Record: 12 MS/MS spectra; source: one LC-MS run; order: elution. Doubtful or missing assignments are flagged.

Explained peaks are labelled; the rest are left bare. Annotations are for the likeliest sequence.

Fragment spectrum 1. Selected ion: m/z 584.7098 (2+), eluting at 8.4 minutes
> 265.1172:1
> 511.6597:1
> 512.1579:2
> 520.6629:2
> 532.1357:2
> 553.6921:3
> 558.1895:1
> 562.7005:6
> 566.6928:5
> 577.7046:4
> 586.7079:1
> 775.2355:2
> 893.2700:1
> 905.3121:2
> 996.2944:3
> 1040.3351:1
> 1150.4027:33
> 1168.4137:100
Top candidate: no peptide assigned

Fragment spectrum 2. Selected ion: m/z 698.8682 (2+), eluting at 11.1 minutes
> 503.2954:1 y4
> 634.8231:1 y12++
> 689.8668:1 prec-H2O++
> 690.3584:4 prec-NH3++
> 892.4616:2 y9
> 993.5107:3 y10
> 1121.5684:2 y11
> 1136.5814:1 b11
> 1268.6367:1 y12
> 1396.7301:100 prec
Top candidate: KFQTGGGFAGK(cam)NK, 40%

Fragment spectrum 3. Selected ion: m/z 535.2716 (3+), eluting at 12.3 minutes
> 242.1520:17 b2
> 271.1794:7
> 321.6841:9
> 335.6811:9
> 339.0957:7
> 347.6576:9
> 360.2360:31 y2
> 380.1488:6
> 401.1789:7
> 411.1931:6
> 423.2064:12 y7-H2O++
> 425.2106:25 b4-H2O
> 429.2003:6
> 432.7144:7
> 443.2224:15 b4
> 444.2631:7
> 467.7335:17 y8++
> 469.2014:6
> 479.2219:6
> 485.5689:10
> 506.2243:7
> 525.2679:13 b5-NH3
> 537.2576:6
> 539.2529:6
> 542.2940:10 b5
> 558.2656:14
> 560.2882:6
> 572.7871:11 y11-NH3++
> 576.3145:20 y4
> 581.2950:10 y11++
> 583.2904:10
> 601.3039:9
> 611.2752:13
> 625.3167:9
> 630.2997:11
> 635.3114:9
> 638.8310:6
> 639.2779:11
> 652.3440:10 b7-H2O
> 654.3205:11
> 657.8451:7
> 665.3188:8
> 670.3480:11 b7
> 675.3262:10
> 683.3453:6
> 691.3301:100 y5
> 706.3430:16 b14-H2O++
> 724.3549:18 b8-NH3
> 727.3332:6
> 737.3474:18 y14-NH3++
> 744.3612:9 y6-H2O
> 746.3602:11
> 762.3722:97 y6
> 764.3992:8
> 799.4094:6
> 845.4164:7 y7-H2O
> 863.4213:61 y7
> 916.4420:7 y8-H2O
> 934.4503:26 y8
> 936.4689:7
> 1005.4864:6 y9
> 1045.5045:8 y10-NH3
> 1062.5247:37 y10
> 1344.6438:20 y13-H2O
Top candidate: IQSNVGAATADTDK(cam)R, 75%

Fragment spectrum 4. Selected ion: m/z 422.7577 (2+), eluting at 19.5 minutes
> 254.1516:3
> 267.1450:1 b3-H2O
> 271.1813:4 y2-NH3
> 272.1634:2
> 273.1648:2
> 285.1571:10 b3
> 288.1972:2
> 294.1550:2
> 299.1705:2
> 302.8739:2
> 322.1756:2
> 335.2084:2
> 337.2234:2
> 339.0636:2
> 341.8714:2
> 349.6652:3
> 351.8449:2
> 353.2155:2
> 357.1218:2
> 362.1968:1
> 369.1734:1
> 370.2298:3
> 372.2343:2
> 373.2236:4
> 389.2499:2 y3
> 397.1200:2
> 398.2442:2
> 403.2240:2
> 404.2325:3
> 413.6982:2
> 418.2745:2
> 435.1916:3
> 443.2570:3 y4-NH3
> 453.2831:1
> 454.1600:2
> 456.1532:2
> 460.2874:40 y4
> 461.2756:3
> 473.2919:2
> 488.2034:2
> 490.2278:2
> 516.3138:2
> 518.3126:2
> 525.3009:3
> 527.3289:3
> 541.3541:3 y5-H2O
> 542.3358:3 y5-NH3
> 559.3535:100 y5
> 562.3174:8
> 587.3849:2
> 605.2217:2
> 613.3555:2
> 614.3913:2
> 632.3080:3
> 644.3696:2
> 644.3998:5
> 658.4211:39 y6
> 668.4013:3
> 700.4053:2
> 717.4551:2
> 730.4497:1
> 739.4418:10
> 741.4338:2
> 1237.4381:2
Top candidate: NAVVATLR selected as M+1, 98%
Calculated mass: 842.4974 Da
Matched intensity: 60%
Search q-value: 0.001
Order not shown by the fragments: N1-A2, T6-R8

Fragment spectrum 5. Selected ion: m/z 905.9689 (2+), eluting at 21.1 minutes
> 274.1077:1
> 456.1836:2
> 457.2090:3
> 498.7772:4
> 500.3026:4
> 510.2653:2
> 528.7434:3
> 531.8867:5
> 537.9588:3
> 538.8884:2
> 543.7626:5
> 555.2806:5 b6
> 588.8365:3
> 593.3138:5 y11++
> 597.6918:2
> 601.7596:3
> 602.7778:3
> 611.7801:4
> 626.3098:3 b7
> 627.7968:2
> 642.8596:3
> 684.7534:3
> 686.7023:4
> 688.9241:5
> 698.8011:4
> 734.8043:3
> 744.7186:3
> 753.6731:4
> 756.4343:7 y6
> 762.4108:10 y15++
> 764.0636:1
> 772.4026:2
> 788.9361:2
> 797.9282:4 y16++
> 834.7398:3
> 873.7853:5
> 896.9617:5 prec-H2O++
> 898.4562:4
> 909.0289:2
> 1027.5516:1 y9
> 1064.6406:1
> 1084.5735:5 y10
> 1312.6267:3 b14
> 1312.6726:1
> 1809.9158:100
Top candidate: ESAPAVATGDGVKEPLNR, 90%
Calculated mass: 1809.9221 Da
Matched intensity: 19%
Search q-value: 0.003
Order not shown by the fragments: E1-S2, P4-V6, D10-V12, K13-E14, P15-R18

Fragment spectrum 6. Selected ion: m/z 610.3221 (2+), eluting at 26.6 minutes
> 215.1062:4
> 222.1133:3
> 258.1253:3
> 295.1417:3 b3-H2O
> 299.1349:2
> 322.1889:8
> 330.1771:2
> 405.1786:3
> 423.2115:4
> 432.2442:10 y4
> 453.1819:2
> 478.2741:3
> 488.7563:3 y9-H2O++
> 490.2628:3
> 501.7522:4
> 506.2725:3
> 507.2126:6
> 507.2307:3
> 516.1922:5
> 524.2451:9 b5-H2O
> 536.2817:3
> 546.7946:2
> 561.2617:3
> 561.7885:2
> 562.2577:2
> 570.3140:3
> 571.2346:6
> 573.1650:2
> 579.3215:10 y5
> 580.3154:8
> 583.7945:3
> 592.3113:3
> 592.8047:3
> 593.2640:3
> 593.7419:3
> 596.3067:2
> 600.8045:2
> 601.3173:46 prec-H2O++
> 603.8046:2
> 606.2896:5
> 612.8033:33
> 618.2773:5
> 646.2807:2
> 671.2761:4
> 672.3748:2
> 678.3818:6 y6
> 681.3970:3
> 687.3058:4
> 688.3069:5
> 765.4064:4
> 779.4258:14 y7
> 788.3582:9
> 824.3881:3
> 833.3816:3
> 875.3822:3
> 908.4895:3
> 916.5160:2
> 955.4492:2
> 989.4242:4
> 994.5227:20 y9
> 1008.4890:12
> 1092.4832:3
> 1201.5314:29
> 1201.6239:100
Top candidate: QPSQTVFGIDK, 99%
Calculated mass: 1218.6245 Da
Matched intensity: 26%
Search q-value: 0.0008
Order not shown by the fragments: Q1-P2, S3-Q4, G8-K11

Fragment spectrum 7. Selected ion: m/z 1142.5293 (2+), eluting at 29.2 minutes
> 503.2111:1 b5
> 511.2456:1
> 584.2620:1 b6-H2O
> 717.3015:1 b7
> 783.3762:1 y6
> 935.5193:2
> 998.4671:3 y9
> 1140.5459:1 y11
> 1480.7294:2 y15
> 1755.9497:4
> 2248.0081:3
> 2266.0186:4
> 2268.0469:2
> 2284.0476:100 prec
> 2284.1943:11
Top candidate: QGTTDVDSPTAAAAGGTMNYVTR, 90%
Calculated mass: 2283.0437 Da
Matched intensity: 80%
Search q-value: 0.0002
Order not shown by the fragments: Q1-D5, V6-D7, P9-A12, G15-T17, M18-R23

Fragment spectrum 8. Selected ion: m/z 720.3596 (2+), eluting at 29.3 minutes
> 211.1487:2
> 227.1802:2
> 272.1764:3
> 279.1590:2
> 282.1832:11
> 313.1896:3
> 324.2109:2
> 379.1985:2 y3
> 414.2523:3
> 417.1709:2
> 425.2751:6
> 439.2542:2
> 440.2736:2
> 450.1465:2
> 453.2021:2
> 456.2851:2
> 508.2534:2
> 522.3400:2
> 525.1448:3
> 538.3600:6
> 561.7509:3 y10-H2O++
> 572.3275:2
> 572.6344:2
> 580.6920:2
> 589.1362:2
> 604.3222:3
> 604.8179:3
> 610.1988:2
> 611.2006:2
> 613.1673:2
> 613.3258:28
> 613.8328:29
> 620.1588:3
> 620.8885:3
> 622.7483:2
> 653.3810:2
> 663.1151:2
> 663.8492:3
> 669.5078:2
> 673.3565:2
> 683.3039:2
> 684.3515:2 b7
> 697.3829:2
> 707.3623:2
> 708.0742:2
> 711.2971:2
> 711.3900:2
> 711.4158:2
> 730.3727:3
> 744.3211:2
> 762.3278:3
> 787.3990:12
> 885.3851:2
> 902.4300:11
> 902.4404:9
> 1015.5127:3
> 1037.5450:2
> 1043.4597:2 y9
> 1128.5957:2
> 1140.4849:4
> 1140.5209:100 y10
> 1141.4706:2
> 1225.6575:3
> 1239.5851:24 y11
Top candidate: VTVPGQ(deam)TYDVTMK, 45%

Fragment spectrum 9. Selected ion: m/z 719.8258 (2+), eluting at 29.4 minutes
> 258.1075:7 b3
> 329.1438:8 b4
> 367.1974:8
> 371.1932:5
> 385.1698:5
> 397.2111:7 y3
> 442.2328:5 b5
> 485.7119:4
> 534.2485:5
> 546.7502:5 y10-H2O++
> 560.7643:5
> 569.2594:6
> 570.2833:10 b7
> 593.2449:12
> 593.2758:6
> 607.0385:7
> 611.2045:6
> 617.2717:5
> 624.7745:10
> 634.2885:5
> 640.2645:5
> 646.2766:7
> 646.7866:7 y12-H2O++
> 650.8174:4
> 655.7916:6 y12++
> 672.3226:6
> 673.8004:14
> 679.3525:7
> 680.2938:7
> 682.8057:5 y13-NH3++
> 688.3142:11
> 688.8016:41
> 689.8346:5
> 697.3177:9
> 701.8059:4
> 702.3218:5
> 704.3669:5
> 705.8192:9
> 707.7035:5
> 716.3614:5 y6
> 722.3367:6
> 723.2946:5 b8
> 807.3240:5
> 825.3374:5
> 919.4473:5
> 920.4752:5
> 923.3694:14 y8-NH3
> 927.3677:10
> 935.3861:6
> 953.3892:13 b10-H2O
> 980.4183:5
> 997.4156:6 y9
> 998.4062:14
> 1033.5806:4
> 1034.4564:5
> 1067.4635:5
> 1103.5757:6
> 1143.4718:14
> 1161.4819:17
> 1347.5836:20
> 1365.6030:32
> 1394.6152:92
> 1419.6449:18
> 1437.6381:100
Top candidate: GAEALGAETFAYSK with an aluminium ion in place of three protons (+23.958 Da); the site is not settled, 40%

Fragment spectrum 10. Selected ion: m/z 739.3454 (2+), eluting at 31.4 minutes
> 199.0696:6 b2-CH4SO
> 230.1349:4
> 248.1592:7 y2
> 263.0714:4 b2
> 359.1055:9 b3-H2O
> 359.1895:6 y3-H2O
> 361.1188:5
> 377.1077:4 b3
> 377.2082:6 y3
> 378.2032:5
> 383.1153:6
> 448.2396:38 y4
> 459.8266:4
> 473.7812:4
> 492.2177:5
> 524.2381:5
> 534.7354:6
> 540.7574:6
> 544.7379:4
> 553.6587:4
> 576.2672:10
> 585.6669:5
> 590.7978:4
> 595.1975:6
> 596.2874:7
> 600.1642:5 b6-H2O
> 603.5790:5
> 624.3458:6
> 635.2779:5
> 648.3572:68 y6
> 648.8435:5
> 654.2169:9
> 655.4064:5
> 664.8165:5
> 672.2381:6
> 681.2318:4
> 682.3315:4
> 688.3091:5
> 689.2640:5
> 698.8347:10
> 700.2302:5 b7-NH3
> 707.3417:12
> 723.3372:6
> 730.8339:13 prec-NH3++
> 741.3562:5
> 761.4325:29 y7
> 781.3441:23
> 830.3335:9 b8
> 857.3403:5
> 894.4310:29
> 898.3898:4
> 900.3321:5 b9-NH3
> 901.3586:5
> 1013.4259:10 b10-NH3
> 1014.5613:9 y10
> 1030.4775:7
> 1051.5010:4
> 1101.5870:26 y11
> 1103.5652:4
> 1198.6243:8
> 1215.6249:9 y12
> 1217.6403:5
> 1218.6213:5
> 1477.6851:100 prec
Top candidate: DM(ox)NSD(-h2o)GVISLAETK, 75%; or DM(ox)NS(-h2o)DGVISLAETK, 10%
Positional isomers that this scan does not fully resolve.

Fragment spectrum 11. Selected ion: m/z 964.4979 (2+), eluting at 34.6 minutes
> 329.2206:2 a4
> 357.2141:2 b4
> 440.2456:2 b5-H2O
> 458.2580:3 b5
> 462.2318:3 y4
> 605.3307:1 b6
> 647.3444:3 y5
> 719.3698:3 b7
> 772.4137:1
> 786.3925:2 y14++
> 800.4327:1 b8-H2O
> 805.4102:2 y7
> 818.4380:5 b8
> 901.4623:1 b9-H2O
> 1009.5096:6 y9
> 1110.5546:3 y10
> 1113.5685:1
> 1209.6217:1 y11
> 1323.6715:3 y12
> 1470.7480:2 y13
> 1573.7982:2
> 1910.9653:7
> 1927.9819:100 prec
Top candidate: ISGVTFNVTGFSAK(cam)TGER, 75%

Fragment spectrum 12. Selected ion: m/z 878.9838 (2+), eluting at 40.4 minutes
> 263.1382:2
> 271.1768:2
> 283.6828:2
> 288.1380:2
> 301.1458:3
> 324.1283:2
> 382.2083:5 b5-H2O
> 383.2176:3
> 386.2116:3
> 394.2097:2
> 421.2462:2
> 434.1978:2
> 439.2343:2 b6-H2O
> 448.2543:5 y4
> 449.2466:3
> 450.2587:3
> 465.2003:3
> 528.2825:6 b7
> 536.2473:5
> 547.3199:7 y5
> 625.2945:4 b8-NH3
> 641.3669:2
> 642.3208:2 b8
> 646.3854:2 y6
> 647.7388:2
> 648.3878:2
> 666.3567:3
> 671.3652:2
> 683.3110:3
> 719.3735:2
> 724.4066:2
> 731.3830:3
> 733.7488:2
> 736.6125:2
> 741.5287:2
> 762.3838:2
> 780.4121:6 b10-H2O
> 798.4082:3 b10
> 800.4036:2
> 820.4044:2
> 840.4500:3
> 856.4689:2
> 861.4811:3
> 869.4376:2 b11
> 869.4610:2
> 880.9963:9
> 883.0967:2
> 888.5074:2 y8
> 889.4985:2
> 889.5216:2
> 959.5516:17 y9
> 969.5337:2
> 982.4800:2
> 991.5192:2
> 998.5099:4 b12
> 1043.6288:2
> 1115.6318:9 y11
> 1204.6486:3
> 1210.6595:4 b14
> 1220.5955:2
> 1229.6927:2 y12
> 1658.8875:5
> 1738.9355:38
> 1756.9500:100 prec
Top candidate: VAGATGANGVAELVVTATR, 90%
Calculated mass: 1755.9479 Da
Matched intensity: 55%
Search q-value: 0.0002
Order not shown by the fragments: V1-A7, G9-V10, T16-R19

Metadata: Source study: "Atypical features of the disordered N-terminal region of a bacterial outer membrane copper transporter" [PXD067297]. Sample origin: Caulobacter vibrioides NA1000. Experimental condition: strain: NA1000; medium: PYE. Cleaved with trypsin. The data come from timsTOF Pro.